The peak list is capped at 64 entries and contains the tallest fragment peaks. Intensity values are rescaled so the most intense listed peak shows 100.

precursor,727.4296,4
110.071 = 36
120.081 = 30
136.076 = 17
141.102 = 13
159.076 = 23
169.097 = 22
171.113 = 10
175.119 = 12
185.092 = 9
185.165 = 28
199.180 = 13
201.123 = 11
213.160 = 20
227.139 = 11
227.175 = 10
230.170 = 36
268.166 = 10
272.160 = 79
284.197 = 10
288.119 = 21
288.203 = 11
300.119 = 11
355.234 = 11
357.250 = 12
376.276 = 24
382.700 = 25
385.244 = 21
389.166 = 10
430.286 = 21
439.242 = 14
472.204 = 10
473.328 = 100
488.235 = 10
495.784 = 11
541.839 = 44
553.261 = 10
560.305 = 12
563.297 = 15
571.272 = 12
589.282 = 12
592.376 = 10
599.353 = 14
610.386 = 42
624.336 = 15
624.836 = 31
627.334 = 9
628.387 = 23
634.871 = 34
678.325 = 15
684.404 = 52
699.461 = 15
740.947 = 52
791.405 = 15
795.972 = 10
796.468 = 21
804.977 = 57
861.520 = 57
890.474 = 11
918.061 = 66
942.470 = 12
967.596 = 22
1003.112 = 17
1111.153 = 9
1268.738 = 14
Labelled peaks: 376.276 [y1], 473.328 [y2], 610.386 [y3], 541.839 [y5²⁺], 599.353 [y6²⁺], 1268.738 [y7], 634.871 [y7²⁺], 684.404 [y8²⁺], 740.947 [y9²⁺], 804.977 [y10²⁺], 861.520 [y11²⁺], 918.061 [y12²⁺], 967.596 [y13²⁺], 1003.112 [y14²⁺], 1111.153 [y16²⁺], 159.076 [b2], 272.160 [b3], 385.244 [b4], 592.376 [y3-H2O], 795.972 [y10-H2O²⁺], 796.468 [y10-NH3²⁺], 357.250 [a4], 171.113 [int. GI], 185.165 [int. IV-CO], 199.180 [int. II-CO], 201.123 [int. VT], 213.160 [int. IV], 227.175 [int. II], 284.197 [int. GII], 288.119 [int. SEA], 355.234 [int. LLQ], 389.166 [int. TSEA], 110.071 [Imm-H], 230.170 [whole tag]
Interpretation: TGIIVTTSEAVLLQLVADK[TMT6plex]DHPK[TMT6plex] [near certain]
Mods: a TMT 6/10/11-plex tag on K19 and a TMT 6/10/11-plex tag on K23
Formula: C125[13C]8H226N30[15N]2O39
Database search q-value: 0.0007
Precursor neutral mass: 2905.689 Da
Stretches of unproven order: T1-G2, V5-T7, S8-E9, K19-D20

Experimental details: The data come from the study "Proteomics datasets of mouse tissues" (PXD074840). The material is from Mus musculus. Sample details: strain: C57BL/6N; sex: male and female mixed in TMT set. Digestion: trypsin. Tandem mass spectra were obtained on Orbitrap Exploris 240 by means of HCD fragmentation.